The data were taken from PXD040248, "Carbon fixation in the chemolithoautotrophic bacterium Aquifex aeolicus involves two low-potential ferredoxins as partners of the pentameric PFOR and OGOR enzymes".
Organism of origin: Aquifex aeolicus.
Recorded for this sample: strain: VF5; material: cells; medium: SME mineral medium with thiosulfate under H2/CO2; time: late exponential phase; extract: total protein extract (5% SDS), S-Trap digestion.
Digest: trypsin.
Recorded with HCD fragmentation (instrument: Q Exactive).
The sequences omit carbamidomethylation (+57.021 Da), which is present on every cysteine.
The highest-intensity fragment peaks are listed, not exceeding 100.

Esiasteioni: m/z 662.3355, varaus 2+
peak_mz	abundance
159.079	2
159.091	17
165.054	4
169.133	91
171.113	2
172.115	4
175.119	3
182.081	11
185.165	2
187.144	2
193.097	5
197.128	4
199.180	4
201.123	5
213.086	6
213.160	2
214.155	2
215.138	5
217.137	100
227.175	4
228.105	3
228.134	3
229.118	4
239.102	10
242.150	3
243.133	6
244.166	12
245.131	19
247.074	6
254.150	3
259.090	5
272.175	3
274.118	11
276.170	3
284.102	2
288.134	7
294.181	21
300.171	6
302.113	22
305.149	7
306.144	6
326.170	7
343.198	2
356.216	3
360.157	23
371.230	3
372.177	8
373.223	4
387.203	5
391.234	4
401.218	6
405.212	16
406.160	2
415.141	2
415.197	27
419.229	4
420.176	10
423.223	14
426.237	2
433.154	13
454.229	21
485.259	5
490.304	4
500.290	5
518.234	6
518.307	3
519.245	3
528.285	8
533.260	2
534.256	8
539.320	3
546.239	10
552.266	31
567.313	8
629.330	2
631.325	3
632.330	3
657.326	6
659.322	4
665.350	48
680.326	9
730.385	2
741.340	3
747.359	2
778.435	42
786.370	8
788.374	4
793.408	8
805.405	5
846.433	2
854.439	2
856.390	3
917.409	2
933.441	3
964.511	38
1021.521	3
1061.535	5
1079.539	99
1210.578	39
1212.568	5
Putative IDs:
1. IMDWLIEEFK (99%)
Modified residues: none
Chemical formula: C63H94N12O17S
Theoretical neutral mass: 1322.6581 Da
Explained intensity: 64%
From protein: Chaperone protein DnaK (dnaK, O67118)
Organism: Aquifex aeolicus
Peak labels: 294.181 (y(2)), 423.223 (y(3)), 552.266 (y(4)), 665.350 (y(5)), 778.435 (y(6)), 964.511 (y(7)), 1079.539 (y(8)), 1210.578 (y(9)), 245.131 (b(2)), 360.157 (b(3)), 546.239 (b(4)), 659.322 (b(5)), 276.170 (y(2)-H2O), 405.212 (y(3)-H2O), 534.256 (y(4)-H2O), 1061.535 (y(8)-H2O), 217.137 (a(2)), 631.325 (a(5)), 199.180 (internal LI-CO), 215.138 (internal IE-CO), 227.175 (internal LI), 243.133 (internal IE), 247.074 (internal MD), 259.090 (internal EE), 272.175 (internal WL-CO), 274.118 (internal DW-CO), 300.171 (internal WL), 302.113 (internal DW), 356.216 (internal LIE), 372.177 (internal IEE), 406.160 (internal EEF), 415.197 (internal DWL), 433.154 (internal MDW), 485.259 (internal LIEE), 519.245 (internal IEEF), 528.285 (internal DWLI), 159.091 (W immonium)